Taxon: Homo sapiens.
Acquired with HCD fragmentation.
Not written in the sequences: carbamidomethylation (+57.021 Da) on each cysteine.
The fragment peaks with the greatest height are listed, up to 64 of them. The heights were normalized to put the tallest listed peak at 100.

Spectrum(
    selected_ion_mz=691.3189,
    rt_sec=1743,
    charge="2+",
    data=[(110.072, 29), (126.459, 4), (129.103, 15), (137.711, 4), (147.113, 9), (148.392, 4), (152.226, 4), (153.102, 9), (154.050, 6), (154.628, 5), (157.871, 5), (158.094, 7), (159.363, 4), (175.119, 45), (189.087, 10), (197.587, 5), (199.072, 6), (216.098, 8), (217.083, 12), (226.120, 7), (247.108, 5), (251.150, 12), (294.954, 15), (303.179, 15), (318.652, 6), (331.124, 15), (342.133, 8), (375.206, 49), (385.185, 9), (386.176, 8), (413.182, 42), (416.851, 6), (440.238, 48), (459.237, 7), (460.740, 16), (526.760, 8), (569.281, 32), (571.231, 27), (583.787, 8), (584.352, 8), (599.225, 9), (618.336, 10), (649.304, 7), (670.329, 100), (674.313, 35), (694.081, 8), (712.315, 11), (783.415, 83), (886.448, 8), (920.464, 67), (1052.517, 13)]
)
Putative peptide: SQ[+0.9840]NMHLTEHQR (low); alternatively SQN[+0.9840]MHLTEHQR (low)
Localization is not certain.
From protein: Endothelial zinc finger protein induced by tumor necrosis factor alpha (ZNF71, Q9NQZ8)
Position in protein: 280-290
Protein's organism: Homo sapiens
Measured neutral mass: 1380.623 Da
Peak labels (best match):
| m/z | ion |
|---|---|
| 110.072 | immonium H |
| 158.094 | y1-NH3 |
| 175.119 | y1 |
| 189.087 | a2 |
| 199.072 | b2-H2O |
| 217.083 | b2 |
| 251.150 | internal HL |
| 303.179 | y2 |
| 331.124 | b3 |
| 440.238 | y3 |
| 460.740 | y7^2+ |
| 569.281 | y4 |
| 571.231 | a5 |
| 599.225 | b5 |
| 670.329 | y5 |
| 712.315 | b6 |
| 783.415 | y6 |
| 920.464 | y7 |